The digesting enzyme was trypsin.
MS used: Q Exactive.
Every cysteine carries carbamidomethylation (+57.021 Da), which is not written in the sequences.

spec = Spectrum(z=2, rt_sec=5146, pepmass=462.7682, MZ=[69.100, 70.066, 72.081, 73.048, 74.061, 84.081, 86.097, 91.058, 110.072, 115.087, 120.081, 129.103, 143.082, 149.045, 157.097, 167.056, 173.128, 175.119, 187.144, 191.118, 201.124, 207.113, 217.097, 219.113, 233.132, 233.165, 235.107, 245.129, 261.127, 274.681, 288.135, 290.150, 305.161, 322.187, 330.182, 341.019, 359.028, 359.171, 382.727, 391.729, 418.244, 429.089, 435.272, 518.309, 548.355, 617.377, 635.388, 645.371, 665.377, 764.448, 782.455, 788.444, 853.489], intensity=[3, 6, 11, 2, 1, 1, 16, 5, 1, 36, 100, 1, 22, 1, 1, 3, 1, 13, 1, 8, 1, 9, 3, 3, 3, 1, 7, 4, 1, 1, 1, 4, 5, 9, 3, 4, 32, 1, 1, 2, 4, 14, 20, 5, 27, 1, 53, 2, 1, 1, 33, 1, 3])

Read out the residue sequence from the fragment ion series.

The precursor has m/z 462.7682 and charge 2+, which gives a neutral mass of 923.522 Da.

We read the y series from the C-terminus, starting from water plus a proton (19.018):
y1 175.119: +156.101 = R
y2 322.187: +147.068 = F
y3 435.272: +113.085 = L/I
y4 548.355: +113.083 = L/I
y5 635.388: +87.033 = S
y6 782.455: +147.067 = F
y7 853.489: +71.034 = A
Last y -> MH+ (whole peptide): 71.04 = A

Start at 1.007 (a proton) and follow the b series from the N-terminus:
b2 143.082: +142.075 = a mass that would fit A + A
b3 290.150: +147.068 = F

Match: AAFSLIFR, calculated mass 923.523 Da. The ladders do not distinguish L from I.

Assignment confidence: 99%
Annotated peaks:
imm L/I 86.097
a2 115.087
imm F 120.081
b2 143.082
SL-CO internal 173.128
y1 175.119
AF-CO internal 191.118
SL internal 201.124
FS-CO internal 207.113
FS-H2O internal 217.097
AF internal 219.113
FS internal 235.107
y4++ 274.681
b3 290.150
y2-NH3 305.161
y2 322.187
b4-H2O 359.171
y6-H2O++ 382.727
y6++ 391.729
y3-NH3 418.244
y3 435.272
y4 548.355
y5-H2O 617.377
y5 635.388
y6-H2O 764.448
y6 782.455
y7 853.489